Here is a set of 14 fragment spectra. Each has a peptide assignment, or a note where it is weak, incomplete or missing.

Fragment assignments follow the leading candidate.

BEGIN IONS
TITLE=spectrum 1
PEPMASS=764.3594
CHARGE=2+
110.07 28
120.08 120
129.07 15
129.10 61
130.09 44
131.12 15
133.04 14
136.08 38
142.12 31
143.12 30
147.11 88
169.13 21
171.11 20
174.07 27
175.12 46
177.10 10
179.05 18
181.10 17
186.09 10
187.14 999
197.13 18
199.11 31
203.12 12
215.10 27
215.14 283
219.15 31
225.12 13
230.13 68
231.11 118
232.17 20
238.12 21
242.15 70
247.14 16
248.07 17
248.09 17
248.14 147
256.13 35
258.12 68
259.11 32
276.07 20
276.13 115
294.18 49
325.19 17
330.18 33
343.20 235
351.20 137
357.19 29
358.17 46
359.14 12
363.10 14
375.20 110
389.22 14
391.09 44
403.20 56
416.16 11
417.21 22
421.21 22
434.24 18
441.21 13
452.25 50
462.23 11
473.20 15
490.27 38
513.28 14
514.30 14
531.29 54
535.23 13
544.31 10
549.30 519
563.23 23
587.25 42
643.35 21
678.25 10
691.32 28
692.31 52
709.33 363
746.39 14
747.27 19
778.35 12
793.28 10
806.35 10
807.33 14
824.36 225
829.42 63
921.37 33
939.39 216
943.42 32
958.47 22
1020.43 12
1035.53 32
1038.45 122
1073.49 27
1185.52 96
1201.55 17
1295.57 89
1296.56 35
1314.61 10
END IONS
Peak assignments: no ion series assigned
Assignment: none found

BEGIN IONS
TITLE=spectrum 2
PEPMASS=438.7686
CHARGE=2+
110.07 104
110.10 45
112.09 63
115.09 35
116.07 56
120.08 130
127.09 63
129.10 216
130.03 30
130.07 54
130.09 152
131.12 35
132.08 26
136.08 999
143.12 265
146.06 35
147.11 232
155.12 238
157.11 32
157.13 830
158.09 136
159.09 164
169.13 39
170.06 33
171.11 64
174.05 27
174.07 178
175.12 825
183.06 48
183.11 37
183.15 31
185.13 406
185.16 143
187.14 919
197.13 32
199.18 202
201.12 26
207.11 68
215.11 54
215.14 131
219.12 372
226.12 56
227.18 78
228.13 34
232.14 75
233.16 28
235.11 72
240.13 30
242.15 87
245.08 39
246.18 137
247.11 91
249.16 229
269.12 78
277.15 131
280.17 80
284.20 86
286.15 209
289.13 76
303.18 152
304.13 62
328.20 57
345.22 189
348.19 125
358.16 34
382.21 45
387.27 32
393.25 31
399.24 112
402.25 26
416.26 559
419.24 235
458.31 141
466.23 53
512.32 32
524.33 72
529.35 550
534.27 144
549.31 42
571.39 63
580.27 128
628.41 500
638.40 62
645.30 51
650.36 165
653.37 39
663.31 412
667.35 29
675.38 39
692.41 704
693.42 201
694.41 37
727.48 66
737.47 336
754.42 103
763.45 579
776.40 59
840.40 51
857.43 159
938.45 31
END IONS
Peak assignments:
* 175.12 = y1
* 303.18 = y2
* 416.26 = y3
* 529.35 = y4
* 692.41 = y5
* 763.45 = y6
* 185.13 = b2
* 348.19 = b3
* 157.11 = y1-H2O
* 158.09 = y1-NH3
* 286.15 = y2-NH3
* 399.24 = y3-NH3
* 512.32 = y4-NH3
* 675.38 = y5-NH3
* 157.13 = a2
* 112.09 = immonium R-NH3
* 136.08 = immonium Y
Assignment: LAYLLQR
Est. probability: 98%
Precursor error: -0.3 ppm
Bond coverage: 6 of 6
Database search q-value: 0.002
Order taken from the database: none

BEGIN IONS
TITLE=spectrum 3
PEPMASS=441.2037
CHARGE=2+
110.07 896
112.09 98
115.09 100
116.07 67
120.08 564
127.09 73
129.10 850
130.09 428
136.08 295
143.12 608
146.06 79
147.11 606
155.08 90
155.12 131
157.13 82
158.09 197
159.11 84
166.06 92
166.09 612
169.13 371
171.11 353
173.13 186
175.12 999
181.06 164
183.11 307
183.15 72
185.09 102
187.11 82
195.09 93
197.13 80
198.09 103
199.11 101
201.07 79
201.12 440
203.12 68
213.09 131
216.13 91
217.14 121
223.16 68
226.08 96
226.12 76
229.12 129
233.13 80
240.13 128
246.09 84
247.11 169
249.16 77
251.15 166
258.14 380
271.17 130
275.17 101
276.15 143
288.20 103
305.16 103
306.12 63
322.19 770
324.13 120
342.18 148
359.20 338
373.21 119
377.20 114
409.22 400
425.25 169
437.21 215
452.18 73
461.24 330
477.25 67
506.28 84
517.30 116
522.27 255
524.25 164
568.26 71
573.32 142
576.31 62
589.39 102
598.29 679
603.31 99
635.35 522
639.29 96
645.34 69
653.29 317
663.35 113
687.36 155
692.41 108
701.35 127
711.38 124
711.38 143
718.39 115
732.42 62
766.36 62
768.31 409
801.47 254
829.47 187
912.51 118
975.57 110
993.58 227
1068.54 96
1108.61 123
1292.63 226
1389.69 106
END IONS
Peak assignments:
* 175.12 = y1
* 322.19 = y2
* 409.22 = y3
* 524.25 = y4
* 653.29 = y5
* 768.31 = y6
* 229.12 = b2
* 158.09 = y1-NH3
* 305.16 = y2-NH3
* 201.12 = a2
* 112.09 = immonium R-NH3
* 120.08 = immonium F
Assignment: LDEDSFR
Est. probability: 95%
Precursor error: +0.2 ppm
Bond coverage: 6 of 6
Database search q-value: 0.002
Order taken from the database: none

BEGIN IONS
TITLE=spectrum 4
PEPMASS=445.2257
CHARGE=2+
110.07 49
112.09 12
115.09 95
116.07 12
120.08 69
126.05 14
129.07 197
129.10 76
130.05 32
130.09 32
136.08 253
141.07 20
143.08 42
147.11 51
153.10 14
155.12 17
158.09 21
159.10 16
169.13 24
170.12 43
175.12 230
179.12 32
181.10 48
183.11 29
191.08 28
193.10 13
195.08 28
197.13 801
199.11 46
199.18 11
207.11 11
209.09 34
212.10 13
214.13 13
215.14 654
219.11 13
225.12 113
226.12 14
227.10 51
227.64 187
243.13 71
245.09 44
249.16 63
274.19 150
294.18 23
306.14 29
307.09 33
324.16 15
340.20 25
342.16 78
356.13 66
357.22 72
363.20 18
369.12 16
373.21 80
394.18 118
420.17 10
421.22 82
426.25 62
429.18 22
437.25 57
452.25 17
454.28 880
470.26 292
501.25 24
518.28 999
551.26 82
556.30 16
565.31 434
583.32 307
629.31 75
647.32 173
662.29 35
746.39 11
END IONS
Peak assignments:
* 175.12 = y1
* 274.19 = y2
* 421.22 = y3
* 518.28 = y4
* 647.32 = y5
* 243.13 = b2
* 158.09 = y1-NH3
* 357.22 = y3-CH4SO
* 454.28 = y4-CH4SO
* 501.25 = y4-NH3
* 583.32 = y5-CH4SO
* 629.31 = y5-H2O
* 225.12 = b2-H2O
* 215.14 = a2
* 112.09 = immonium R-NH3
Assignment: EIEPM(ox)VR
Est. probability: 90%
Precursor error: -0.7 ppm
Bond coverage: 5 of 6
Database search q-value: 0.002
Order taken from the database: E1-I2

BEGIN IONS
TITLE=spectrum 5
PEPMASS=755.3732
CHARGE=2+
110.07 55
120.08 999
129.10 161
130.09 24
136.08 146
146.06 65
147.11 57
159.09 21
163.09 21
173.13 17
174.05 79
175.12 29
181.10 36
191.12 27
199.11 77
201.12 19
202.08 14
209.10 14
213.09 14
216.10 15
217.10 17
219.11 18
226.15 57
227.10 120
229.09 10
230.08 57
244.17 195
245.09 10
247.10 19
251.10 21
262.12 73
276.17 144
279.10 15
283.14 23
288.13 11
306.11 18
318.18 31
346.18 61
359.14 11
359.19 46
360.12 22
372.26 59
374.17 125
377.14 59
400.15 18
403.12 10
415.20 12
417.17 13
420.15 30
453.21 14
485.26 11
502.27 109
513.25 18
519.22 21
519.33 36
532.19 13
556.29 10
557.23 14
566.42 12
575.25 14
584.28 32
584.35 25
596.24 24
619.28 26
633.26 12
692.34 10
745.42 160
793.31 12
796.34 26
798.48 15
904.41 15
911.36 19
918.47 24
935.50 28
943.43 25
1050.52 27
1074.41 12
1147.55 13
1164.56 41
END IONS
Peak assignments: no ion series assigned
Assignment: unassigned

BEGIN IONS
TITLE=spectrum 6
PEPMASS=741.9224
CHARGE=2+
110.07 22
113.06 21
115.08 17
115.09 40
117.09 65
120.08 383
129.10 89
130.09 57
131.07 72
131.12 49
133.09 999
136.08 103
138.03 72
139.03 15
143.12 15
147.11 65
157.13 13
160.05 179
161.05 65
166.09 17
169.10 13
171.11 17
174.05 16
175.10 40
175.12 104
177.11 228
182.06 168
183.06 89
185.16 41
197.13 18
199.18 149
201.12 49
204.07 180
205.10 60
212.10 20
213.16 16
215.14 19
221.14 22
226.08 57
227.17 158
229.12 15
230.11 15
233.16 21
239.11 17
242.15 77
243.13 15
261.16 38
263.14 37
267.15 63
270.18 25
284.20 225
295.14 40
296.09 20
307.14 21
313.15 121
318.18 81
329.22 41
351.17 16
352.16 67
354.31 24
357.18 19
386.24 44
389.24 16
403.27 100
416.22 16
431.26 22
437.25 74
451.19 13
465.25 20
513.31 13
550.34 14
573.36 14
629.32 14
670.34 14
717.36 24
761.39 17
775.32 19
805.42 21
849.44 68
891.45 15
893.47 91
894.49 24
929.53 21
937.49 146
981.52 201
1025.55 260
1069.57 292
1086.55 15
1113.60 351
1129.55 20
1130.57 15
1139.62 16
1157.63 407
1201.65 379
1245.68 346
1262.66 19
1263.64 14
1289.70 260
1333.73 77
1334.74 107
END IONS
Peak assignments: no ion series assigned
Assignment: no peptide assigned

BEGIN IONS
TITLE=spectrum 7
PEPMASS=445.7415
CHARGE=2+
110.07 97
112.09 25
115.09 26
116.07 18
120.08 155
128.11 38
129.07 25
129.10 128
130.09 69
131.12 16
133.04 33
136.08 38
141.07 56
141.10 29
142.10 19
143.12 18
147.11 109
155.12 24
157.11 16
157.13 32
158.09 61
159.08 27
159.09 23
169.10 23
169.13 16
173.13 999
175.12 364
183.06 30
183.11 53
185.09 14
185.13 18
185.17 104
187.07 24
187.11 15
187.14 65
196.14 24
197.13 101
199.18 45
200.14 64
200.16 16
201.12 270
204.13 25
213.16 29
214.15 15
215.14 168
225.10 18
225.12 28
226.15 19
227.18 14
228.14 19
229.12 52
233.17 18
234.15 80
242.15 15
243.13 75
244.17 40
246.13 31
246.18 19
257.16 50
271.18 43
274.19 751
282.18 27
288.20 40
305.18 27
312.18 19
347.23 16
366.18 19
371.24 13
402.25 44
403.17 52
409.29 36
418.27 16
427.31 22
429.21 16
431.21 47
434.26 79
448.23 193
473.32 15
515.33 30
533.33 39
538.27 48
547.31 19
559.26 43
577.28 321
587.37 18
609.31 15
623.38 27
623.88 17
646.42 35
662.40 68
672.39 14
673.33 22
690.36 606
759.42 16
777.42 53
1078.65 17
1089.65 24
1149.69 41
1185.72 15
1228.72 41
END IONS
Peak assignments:
* 175.12 = y1
* 288.20 = y2
* 448.23 = y3
* 577.28 = y4
* 690.36 = y5
* 201.12 = b2
* 157.11 = y1-H2O
* 158.09 = y1-NH3
* 271.18 = y2-NH3
* 431.21 = y3-NH3
* 559.26 = y4-H2O
* 673.33 = y5-NH3
* 183.11 = b2-H2O
* 173.13 = a2
* 199.18 = LL-CO internal
* 215.14 = LE-CO internal
* 225.12 = LE-H2O internal
* 227.18 = LL internal
* 243.13 = LE internal
* 403.17 = LEC(cam) internal
* 112.09 = immonium R-NH3
* 133.04 = immonium C(cam)
Assignment: SLLEC(cam)LR
Est. probability: 95%
Precursor error: -0.8 ppm
Bond coverage: 5 of 6
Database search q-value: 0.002
Order taken from the database: S1-L2

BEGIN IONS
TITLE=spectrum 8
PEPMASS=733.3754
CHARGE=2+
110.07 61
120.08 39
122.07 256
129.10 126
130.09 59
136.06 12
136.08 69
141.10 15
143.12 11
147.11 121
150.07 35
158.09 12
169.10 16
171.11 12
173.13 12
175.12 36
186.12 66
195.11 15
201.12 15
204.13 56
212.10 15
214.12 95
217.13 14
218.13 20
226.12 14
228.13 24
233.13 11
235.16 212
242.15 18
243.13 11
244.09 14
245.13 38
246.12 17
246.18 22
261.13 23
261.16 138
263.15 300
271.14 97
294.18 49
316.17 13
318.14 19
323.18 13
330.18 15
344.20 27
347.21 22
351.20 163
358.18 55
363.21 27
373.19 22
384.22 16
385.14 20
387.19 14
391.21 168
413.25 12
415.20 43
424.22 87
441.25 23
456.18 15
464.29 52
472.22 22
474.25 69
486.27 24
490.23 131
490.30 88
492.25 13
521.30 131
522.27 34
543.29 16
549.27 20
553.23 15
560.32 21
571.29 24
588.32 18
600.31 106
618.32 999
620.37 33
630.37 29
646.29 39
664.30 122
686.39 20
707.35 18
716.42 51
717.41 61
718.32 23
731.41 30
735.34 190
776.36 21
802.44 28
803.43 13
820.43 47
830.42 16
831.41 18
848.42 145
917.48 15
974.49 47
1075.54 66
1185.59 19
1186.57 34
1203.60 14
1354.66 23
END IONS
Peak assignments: no ion series assigned
Assignment: not identified

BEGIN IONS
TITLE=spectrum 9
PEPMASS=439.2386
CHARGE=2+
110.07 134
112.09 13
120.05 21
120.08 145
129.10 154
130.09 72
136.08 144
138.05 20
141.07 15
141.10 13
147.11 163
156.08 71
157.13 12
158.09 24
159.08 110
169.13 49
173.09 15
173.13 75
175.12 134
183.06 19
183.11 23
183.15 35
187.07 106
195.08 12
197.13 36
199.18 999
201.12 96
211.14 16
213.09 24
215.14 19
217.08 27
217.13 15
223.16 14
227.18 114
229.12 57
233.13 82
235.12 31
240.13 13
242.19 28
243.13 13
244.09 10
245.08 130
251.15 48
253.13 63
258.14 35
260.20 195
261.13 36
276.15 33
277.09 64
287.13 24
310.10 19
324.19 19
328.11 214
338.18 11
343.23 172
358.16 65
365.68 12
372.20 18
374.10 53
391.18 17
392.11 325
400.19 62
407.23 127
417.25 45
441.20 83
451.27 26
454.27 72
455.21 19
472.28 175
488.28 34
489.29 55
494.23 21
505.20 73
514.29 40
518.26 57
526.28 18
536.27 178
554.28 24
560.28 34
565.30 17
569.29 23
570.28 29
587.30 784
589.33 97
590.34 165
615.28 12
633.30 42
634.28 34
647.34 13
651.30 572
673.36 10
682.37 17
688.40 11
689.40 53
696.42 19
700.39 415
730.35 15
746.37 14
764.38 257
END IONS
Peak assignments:
* 147.11 = y1
* 260.20 = y2
* 407.23 = y3
* 536.27 = y4
* 651.30 = y5
* 764.38 = y6
* 227.18 = b2
* 129.10 = y1-H2O
* 130.09 = y1-NH3
* 242.19 = y2-H2O
* 343.23 = y3-CH4SO
* 472.28 = y4-CH4SO
* 518.26 = y4-H2O
* 587.30 = y5-CH4SO
* 700.39 = y6-CH4SO
* 746.37 = y6-H2O
* 324.19 = b3-H2O
* 554.28 = b5-CH4SO
* 199.18 = a2
* 358.16 = LDE internal
* 374.10 = DEM(ox)-H2O internal
* 392.11 = DEM(ox) internal
* 505.20 = LDEM(ox) internal
Assignment: LLDEM(ox)LK
Est. probability: 75%
Competing matches: LIDEM(ox)LK [10%]; ILDEM(ox)IK [10%]

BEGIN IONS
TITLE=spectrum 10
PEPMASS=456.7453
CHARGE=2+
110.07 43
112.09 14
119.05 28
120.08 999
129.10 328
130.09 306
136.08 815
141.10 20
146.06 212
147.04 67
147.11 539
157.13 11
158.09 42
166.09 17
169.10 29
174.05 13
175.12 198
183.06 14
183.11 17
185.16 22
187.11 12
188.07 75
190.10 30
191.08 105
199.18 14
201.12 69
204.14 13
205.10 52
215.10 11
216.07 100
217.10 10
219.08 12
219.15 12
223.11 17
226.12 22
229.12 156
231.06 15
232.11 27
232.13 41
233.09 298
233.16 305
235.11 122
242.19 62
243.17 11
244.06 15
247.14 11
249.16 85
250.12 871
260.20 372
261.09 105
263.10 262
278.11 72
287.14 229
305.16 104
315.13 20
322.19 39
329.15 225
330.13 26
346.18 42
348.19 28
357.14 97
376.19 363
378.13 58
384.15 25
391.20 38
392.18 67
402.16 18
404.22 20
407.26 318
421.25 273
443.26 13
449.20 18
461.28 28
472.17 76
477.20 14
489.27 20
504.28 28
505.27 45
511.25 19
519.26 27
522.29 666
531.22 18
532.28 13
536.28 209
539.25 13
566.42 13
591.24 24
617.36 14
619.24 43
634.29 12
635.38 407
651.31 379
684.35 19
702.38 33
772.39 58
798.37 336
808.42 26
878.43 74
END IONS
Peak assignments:
* 147.11 = y1
* 260.20 = y2
* 407.26 = y3
* 522.29 = y4
* 635.38 = y5
* 278.11 = b2
* 391.20 = b3
* 129.10 = y1-H2O
* 130.09 = y1-NH3
* 242.19 = y2-H2O
* 243.17 = y2-NH3
* 504.28 = y4-H2O
* 505.27 = y4-NH3
* 617.36 = y5-H2O
* 261.09 = b2-NH3
* 250.12 = a2
* 201.12 = ID-CO internal
* 229.12 = ID internal
* 235.11 = DF-CO internal
* 263.10 = DF internal
* 376.19 = IDF internal
* 392.18 = YID internal
* 489.27 = IDFL internal
* 539.25 = YIDF internal
* 120.08 = immonium F
* 136.08 = immonium Y
Assignment: NYIDFLK
Est. probability: 55%
Competing matches: NYIDFIK [30%]

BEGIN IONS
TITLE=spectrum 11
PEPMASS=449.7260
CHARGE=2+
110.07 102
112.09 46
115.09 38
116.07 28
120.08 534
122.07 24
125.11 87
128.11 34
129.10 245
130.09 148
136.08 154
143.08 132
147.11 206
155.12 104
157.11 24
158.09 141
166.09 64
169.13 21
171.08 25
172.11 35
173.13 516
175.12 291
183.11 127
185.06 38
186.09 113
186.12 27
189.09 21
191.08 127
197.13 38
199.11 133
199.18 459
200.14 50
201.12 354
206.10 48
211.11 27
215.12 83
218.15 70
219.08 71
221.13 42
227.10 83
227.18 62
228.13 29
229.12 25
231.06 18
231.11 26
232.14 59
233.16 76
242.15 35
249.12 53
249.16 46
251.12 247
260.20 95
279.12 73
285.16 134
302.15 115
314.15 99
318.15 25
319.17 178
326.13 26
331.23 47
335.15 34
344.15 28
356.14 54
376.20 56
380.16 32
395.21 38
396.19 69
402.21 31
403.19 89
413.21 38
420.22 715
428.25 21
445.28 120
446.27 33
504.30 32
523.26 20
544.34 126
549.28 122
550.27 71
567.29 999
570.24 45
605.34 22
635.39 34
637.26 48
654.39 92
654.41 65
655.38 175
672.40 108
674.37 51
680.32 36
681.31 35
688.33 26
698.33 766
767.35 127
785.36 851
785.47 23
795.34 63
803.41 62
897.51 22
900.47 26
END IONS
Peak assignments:
* 175.12 = y1
* 232.14 = y2
* 319.17 = y3
* 420.22 = y4
* 567.29 = y5
* 698.33 = y6
* 785.36 = y7
* 201.12 = b2
* 157.11 = y1-H2O
* 158.09 = y1-NH3
* 215.12 = y2-NH3
* 302.15 = y3-NH3
* 402.21 = y4-H2O
* 403.19 = y4-NH3
* 549.28 = y5-H2O
* 680.32 = y6-H2O
* 767.35 = y7-H2O
* 183.11 = b2-H2O
* 314.15 = b3-H2O
* 173.13 = a2
* 171.08 = TS-H2O internal
* 189.09 = TS internal
* 191.08 = SM-CO internal
* 219.08 = SM internal
* 221.13 = FT-CO internal
* 231.11 = FT-H2O internal
* 249.12 = FT internal
* 251.12 = MF-CO internal
* 279.12 = MF internal
* 380.16 = MFT internal
* 112.09 = immonium R-NH3
* 120.08 = immonium F
Assignment: LSMFTSGR
Est. probability: 99%
Precursor error: -0.4 ppm
Bond coverage: 7 of 7
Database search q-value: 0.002
Order taken from the database: none

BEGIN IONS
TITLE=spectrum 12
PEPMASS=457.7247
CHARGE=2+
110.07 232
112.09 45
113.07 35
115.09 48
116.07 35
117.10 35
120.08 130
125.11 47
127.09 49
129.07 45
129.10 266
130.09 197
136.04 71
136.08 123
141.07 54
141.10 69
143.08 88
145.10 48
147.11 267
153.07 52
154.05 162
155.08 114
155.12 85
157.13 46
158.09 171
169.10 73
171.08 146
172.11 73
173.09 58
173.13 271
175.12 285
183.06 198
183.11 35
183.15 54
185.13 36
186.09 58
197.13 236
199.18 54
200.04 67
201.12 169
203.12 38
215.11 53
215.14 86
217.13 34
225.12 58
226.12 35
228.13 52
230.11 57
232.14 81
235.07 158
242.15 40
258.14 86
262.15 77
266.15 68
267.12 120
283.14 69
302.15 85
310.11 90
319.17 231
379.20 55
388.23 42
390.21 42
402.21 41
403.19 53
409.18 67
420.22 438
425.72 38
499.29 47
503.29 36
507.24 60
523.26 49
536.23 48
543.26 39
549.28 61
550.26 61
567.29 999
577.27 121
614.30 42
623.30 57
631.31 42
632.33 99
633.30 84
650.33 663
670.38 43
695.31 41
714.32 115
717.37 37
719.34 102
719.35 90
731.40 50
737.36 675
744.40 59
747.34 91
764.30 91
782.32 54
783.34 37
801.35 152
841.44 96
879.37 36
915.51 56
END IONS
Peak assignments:
* 175.12 = y1
* 232.14 = y2
* 319.17 = y3
* 420.22 = y4
* 567.29 = y5
* 714.32 = y6
* 801.35 = y7
* 201.12 = b2
* 158.09 = y1-NH3
* 215.11 = y2-NH3
* 302.15 = y3-NH3
* 402.21 = y4-H2O
* 403.19 = y4-NH3
* 549.28 = y5-H2O
* 550.26 = y5-NH3
* 650.33 = y6-CH4SO
* 737.36 = y7-CH4SO
* 783.34 = y7-H2O
* 183.11 = b2-H2O
* 173.13 = a2
* 425.72 = precursor-CH4SO++
* 112.09 = immonium R-NH3
* 120.08 = immonium F
Assignment: LSM(ox)FTSGR
Est. probability: 99%
Precursor error: +2.3 ppm
Bond coverage: 7 of 7
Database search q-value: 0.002
Order taken from the database: none

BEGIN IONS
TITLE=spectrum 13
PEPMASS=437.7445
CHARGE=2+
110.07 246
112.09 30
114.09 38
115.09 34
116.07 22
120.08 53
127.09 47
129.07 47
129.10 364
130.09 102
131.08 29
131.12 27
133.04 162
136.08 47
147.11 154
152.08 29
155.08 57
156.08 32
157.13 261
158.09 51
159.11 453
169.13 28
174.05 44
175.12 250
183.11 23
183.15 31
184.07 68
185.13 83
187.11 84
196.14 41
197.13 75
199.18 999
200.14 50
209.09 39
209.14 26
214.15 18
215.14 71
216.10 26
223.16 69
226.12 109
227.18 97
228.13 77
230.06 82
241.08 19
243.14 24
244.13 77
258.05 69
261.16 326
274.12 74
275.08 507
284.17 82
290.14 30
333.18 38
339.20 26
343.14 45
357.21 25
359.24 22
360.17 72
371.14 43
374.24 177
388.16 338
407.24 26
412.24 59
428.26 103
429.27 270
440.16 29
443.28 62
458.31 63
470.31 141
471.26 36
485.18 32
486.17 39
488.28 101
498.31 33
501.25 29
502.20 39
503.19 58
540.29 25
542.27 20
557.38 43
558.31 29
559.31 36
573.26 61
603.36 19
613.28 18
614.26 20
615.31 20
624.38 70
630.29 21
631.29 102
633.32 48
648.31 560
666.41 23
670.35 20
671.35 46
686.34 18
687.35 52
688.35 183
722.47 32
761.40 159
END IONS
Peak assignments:
* 147.11 = y1
* 261.16 = y2
* 374.24 = y3
* 488.28 = y4
* 648.31 = y5
* 761.40 = y6
* 227.18 = b2
* 501.25 = b4
* 129.10 = y1-H2O
* 130.09 = y1-NH3
* 243.14 = y2-H2O
* 244.13 = y2-NH3
* 357.21 = y3-NH3
* 471.26 = y4-NH3
* 631.29 = y5-NH3
* 199.18 = a2
* 388.16 = IC(cam)N internal
* 133.04 = immonium C(cam)
Assignment: LIC(cam)NLNK
Est. probability: 98%
Precursor error: +0.3 ppm
Bond coverage: 6 of 6
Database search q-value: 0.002
Order taken from the database: none

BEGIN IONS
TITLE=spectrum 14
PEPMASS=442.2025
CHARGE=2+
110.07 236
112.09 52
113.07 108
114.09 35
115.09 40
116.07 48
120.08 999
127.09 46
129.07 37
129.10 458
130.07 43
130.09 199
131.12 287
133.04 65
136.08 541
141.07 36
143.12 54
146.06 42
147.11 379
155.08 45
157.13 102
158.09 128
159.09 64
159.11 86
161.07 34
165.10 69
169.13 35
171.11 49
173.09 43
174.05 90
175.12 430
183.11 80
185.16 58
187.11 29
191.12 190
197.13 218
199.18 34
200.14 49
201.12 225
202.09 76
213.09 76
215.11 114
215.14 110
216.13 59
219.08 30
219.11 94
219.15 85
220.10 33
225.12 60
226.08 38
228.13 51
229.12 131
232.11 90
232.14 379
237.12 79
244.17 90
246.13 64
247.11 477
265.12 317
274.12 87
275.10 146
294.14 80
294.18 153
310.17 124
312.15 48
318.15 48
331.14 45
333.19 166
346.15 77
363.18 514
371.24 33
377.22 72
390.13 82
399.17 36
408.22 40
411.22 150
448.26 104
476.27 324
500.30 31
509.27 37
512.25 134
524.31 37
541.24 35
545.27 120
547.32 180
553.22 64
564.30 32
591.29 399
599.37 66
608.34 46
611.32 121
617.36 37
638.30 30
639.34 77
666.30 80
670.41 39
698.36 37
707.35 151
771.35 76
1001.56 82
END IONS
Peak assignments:
* 175.12 = y1
* 232.14 = y2
* 363.18 = y3
* 476.27 = y4
* 591.29 = y5
* 158.09 = y1-NH3
* 215.11 = y2-NH3
* 346.15 = y3-NH3
* 275.10 = b2-H2O
* 390.13 = b3-H2O
* 265.12 = a2
* 112.09 = immonium R-NH3
* 136.08 = immonium Y
Assignment: EYDLMGR
Est. probability: 90%
Precursor error: -0.1 ppm
Bond coverage: 5 of 6
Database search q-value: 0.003
Order taken from the database: E1-Y2

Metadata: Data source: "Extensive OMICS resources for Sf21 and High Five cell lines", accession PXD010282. The study's record names Spodoptera frugiperda and Trichoplusia ni. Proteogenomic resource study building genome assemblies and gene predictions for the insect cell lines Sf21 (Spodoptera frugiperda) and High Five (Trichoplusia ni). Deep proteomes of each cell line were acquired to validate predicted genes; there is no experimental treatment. Digestion of the proteins employed trypsin. Where isotope peaks gave a fragment's charge, it was converted to its singly charged m/z.